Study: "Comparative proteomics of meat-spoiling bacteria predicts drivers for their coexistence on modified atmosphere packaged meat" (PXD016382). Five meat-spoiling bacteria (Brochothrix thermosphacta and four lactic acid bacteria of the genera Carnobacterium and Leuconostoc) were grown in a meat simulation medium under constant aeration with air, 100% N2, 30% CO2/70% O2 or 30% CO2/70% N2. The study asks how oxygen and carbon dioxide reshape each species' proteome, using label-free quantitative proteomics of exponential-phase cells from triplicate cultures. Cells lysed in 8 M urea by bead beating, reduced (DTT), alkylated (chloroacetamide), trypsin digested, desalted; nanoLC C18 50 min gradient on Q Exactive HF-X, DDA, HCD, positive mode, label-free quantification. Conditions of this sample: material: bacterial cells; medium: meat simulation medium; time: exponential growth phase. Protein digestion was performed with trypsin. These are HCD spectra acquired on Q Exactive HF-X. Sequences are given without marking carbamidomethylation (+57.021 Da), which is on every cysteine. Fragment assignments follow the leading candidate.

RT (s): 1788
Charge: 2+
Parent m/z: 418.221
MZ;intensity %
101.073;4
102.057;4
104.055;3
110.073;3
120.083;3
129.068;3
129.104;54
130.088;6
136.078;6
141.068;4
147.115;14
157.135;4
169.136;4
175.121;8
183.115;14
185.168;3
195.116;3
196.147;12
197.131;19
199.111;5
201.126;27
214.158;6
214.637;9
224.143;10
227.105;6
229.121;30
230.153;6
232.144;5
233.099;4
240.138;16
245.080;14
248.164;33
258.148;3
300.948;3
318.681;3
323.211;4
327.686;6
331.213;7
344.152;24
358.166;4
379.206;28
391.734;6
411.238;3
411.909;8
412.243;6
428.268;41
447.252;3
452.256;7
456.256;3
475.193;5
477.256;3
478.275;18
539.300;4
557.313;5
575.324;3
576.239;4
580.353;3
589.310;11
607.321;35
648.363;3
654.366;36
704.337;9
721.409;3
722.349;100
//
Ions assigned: y(1) +K (147.115) | y(2) +T (248.164) | y(3) +M (379.206) | y(4) +V (478.275) | y(5) +E (607.321) | y(6) +D (722.349) | b(2) +ID (229.121) | b(3) +E (358.166) | y(1)-H2O (129.104) | y(1)-NH3 (130.088) | y(2)-H2O (230.153) | y(5)-H2O (589.310) | y(6)-H2O (704.337) | a(2) (201.126) | internal-MT (233.099) | internal-DE (245.080) | internal-DEV (344.152) | internal-DEVM (475.193) | immonium E (102.057) | immonium M (104.055)
What it could be:
- IDEVMTK	secure
PTMs: none | Monoisotopic mass: 834.4157 Da | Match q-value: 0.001 | Source protein: Inosine-5'-monophosphate dehydrogenase (guaB, A0AAW9K2J8) | Order not fixed by the main ion series: none
Another precursor seems to contribute: QLVEKPEPVGR, 3+, precursor 417.91. Ions: y(1) (175.121) | y(2) (232.144) | y(3) (331.213) | y(4) (428.268) | y(5) (557.313) | y(6) (654.366)